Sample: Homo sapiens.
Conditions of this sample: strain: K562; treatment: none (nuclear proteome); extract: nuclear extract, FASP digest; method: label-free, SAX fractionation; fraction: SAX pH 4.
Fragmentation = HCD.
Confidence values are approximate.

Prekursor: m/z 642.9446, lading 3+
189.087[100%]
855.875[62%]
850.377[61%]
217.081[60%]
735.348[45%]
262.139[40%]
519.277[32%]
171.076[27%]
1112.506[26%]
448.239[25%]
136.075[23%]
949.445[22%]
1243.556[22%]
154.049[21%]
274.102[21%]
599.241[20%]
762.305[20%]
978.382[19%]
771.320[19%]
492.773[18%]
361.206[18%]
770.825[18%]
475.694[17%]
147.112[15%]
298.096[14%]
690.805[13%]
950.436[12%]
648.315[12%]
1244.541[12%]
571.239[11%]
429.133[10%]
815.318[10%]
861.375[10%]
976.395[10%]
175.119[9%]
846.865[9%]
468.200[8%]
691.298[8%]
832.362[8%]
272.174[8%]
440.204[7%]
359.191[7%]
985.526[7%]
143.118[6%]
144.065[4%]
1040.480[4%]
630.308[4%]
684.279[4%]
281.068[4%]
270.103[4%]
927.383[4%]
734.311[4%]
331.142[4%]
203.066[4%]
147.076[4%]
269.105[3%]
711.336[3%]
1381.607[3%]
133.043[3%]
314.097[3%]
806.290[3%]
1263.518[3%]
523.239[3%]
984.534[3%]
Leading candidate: SEGIC(+57.02)HMYVDSEASVDK
Confidence: high
Modifications: carbamidomethylation on C5
Calculated mass: 1925.8135 Da
Precursor error: -0.8 ppm
Explained intensity: 75%
Source protein: Delta-1-pyrroline-5-carboxylate synthase (ALDH18A1, P54886)
Position in protein: 580-596
Neutral mass: 1925.812 Da
Order not shown by the fragments: S1-E2
Marked peaks: y(1) +K = 147.112, y(2) +D = 262.139, y(3) +V = 361.206, y(4) +S = 448.239, y(5) +A = 519.277, y(6) +E = 648.315, y(7) +S = 735.348, y(8) +D = 850.377, y(9) +V = 949.445, y(10) +Y = 1112.506, y(11) +M = 1243.556, y(12)(2+) +H = 690.805, y(13)(2+) +C(+57.02) = 770.825, y(15)(2+) +GI = 855.875, b(2) +SE = 217.081, b(3) +G = 274.102, b(6) +IC(+57.02)H = 684.279, b(7) +M = 815.318, b(8) +Y = 978.382, y(6)-18 = 630.308, y(8)-18 = 832.362, y(13)-17(2+) = 762.305, y(15)-18(2+) = 846.865, a(2) = 189.087, int. DS = 203.066, int. HM = 269.105, int. C(+57.02)H-28 = 270.103, int. C(+57.02)H = 298.096, int. GIC(+57.02) = 331.142, int. C(+57.02)HM = 429.133, int. GIC(+57.02)H = 468.200, imm C(cam) = 133.043, imm Y = 136.075, y(13)(2+) iso1 = 771.320